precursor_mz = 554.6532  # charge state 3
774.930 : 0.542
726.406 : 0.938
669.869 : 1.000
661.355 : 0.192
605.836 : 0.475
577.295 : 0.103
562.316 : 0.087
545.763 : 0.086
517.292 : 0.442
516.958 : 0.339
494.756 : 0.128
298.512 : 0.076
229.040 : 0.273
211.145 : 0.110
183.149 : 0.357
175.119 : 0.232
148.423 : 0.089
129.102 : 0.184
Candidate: LPLQSSRPTSALVHR (probable)
Monoisotopic mass: 1660.9373 Da
Precursor error: +0.3 ppm
Bonds covered: 6 of 14
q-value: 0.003
From protein: E3 ubiquitin-protein ligase HECW2 (HECW2, Q9P2P5)
Precursor neutral mass: 1660.938 Da
Fragment matches: 175.119 = y1, 183.149 = a2, 211.145 = b2, 516.958 = y14(3+), 517.292 = y14(3+) iso1, 562.316 = y10(2+), 605.836 = y11(2+), 661.355 = y12-NH3(2+), 669.869 = y12(2+), 726.406 = y13(2+), 774.930 = y14(2+)

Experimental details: Biological source: Homo sapiens. Conditions of this sample: material: frontal cortex; clinical group: Alzheimer's disease. Cleavage enzyme: trypsin. Measured on Orbitrap Eclipse (HCD).